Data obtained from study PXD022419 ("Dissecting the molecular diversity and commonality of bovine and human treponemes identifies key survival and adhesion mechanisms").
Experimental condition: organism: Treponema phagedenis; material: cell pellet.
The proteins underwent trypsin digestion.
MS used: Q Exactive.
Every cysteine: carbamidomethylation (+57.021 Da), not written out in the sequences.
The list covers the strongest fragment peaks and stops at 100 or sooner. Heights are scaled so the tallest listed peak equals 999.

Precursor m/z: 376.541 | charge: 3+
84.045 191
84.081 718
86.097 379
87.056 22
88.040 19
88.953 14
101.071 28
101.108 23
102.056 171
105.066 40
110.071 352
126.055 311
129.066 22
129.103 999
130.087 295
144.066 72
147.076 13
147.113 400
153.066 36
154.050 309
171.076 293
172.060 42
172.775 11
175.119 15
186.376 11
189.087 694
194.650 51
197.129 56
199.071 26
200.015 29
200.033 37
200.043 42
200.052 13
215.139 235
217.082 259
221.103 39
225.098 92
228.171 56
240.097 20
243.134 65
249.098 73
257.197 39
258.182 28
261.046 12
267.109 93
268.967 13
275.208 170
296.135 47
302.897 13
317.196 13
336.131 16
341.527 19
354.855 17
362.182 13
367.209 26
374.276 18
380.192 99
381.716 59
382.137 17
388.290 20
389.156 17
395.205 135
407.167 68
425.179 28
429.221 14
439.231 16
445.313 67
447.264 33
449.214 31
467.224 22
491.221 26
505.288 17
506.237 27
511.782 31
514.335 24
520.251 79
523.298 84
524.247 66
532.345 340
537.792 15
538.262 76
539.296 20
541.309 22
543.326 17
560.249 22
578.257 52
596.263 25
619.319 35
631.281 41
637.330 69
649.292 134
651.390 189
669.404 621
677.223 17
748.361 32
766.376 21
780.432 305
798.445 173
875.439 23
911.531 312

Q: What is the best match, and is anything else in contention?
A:
* SELEHSAVKK	0.99

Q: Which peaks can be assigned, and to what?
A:
* 147.113 = y1
* 275.208 = y2
* 374.276 = y3
* 445.313 = y4
* 532.345 = y5
* 669.404 = y6
* 798.445 = y7
* 911.531 = y8
* 217.082 = b2
* 596.263 = b5
* 129.103 = y1-H2O
* 130.087 = y1-NH3
* 257.197 = y2-H2O
* 258.182 = y2-NH3
* 514.335 = y5-H2O
* 651.390 = y6-H2O
* 780.432 = y7-H2O
* 447.264 = y8-H2O++
* 511.782 = y9-H2O++
* 199.071 = b2-H2O
* 578.257 = b5-H2O
* 189.087 = a2
* 215.139 = int(EL-CO)
* 225.098 = int(HS)
* 228.171 = int(VK)
* 243.134 = int(EL)
* 249.098 = int(EH-H2O)
* 267.109 = int(EH)
* 296.135 = int(HSA)
* 362.182 = int(LEH-H2O)
* 380.192 = int(LEH)
* 395.205 = int(HSAV)
* 425.179 = int(EHSA)
* 467.224 = int(LEHS)
* 84.045 = imm E-H2O
* 84.081 = imm K-NH3
* 86.097 = imm L/I
* 101.108 = imm K
* 102.056 = imm E
* 110.071 = imm H

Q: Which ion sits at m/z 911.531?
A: Peak at m/z 911.531, assigned y8: the last 8 residues (LEHSAVKK), charge 1+.

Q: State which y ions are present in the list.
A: y1, y2, y3, y4, y5, y6, y7 and y8.